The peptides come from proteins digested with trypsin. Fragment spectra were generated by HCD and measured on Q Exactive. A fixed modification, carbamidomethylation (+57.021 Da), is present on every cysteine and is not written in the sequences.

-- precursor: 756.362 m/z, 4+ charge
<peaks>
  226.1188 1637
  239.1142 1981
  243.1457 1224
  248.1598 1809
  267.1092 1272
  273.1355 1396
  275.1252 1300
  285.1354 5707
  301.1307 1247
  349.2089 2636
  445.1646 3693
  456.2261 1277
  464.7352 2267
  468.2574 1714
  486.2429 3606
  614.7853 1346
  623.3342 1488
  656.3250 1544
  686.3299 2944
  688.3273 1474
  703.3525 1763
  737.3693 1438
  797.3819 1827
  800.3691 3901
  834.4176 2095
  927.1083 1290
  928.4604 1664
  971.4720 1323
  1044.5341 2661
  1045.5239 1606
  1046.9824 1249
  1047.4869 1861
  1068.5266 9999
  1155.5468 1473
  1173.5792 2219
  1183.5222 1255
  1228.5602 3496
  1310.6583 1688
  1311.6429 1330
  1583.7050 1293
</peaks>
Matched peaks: [(248.16, "y2"), (349.21, "y3"), (623.33, "y5"), (737.37, "y6"), (1044.53, "y9"), (1173.58, "y10"), (1046.98, "y18²⁺"), (243.15, "b2"), (928.46, "b7"), (464.74, "b7²⁺"), (468.26, "y4-H2O"), (226.12, "b2-NH3"), (456.23, "b7-NH3²⁺"), (1047.49, "y18²⁺ M+1")]
First choice: KNWVERN[+0.9840]SYSCSVVHEGLHNHHTTK with an M+2 precursor
Conf.: probable, 85%
Close rivals: another sequence or form, unlikely, 15%
PTMs: deamidation on N7 | Chemical formula: C129H194N42O41S | Monoisotopic mass: 3019.4107 Da | Stretches of unproven order: K1-N2, W3-N7, S8-H15, G17-H19, T24-K25